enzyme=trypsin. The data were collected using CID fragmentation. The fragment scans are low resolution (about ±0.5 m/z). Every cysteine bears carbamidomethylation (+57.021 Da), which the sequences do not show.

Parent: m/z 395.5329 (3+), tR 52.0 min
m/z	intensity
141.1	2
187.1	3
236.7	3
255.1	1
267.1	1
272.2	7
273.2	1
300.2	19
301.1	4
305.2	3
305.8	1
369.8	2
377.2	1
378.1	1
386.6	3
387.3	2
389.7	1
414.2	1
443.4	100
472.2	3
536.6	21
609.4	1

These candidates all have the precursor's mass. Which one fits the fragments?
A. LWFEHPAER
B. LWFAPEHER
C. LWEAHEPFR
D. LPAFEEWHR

A, i.e. LWFEHPAER. Matches (b and y ions) = 8 for A, 4 for B, 3 for C and 1 for D.

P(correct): 0.99
What each peak is:
ion	m/z
y4	472.2
y4(2+)	236.7
y5	609.4
y5(2+)	305.2
y6(2+)	369.8
y7(2+)	443.4
y8(2+)	536.6
b2	300.2
a2	272.2